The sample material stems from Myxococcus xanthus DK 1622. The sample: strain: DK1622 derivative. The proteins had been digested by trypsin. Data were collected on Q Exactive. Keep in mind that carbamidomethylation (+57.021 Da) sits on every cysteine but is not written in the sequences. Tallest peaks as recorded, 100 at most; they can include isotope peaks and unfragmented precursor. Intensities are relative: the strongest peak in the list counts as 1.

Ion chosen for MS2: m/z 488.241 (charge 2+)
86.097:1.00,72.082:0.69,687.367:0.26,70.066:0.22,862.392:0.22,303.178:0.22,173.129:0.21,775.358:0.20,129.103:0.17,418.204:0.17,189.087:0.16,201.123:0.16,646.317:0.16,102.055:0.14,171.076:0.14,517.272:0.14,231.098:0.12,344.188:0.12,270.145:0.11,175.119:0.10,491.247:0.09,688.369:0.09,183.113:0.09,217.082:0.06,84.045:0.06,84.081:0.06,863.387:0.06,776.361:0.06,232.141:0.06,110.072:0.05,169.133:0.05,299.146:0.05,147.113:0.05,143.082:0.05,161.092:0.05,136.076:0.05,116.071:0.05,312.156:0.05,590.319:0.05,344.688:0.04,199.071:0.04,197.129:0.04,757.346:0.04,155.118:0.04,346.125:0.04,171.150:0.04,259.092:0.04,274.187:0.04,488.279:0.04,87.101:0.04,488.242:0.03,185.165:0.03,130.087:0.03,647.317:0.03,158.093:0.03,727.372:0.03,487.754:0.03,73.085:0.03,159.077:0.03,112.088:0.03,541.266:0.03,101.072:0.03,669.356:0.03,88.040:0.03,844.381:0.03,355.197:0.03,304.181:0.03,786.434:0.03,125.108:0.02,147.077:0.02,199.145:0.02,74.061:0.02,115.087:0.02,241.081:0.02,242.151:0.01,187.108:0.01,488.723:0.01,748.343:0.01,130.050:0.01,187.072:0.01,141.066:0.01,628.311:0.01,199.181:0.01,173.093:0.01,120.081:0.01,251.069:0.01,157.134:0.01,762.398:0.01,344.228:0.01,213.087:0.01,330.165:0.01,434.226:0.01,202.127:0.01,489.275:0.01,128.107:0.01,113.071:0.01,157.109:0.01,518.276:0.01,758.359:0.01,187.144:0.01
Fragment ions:
| m/z | ion |
|---|---|
| 175.119 | y1 |
| 232.141 | y2 |
| 303.178 | y3 |
| 418.204 | y4 |
| 517.272 | y5 |
| 646.317 | y6 |
| 775.358 | y7 |
| 862.392 | y8 |
| 201.123 | b2 |
| 330.165 | b3 |
| 157.109 | y1-H2O |
| 158.093 | y1-NH3 |
| 628.311 | y6-H2O |
| 757.346 | y7-H2O |
| 844.381 | y8-H2O |
| 183.113 | b2-H2O |
| 312.156 | b3-H2O |
| 173.129 | a2 |
| 488.242 | prec^2 |
| 159.077 | internal DA-CO |
| 187.072 | internal DA |
| 199.071 | internal SE-H2O |
| 217.082 | internal SE |
| 231.098 | internal EE-CO |
| 241.081 | internal EE-H2O |
| 259.092 | internal EE |
| 346.125 | internal SEE |
| 72.082 | imm. V |
| 84.045 | imm. E-H2O |
| 86.097 | imm. L/I |
| 88.040 | imm. D |
| 102.055 | imm. E |
| 112.088 | imm. R-NH3 |
| 73.085 | imm. V isotope |
| 87.101 | imm. L/I isotope |
| 202.127 | b2 isotope |
| 304.181 | y3 isotope |
| 518.276 | y5 isotope |
| 647.317 | y6 isotope |
| 776.361 | y7 isotope |
| 863.387 | y8 isotope |
Rank 1: LSEEVDAGR, 0.99
Molecular formula: C39H66N12O17
Theoretical neutral mass: 974.4669 Da
Cleavages seen: 8 of 8
Order not fixed by the main ion series: none
Likely also present: STVPVGTADK (2+), giving y1 147.113, b2 189.087, y4 434.226, y5 491.247, y7 687.367, y8 786.434